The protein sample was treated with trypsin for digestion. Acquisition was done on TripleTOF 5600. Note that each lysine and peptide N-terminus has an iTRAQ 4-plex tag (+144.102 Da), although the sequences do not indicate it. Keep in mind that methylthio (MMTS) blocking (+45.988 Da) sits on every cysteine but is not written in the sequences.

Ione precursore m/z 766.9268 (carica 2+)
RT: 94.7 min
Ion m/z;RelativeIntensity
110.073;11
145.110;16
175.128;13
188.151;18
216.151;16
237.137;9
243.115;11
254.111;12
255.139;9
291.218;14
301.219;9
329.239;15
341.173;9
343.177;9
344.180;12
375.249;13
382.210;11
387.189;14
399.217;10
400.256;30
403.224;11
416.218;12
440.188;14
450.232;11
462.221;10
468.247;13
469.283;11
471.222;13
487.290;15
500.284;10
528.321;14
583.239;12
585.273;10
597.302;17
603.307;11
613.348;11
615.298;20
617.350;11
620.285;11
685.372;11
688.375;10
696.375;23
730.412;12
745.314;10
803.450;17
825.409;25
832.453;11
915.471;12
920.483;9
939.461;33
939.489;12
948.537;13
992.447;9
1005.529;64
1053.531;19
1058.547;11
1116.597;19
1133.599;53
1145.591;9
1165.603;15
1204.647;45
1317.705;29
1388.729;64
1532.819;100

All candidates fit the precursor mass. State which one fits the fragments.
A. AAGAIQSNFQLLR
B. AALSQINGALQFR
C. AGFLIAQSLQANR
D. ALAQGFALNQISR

Answer D: ALAQGFALNQISR.

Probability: 0.99
Peak labels: cleaved tag (145.110) | a1 (188.151) | b4 (528.321) | y6 (730.412) | b7 (803.450) | y8 (948.537) | y9 (1005.529) | y10-NH3 (1116.597) | y10 (1133.599) | y11 (1204.647) | y12 (1317.705)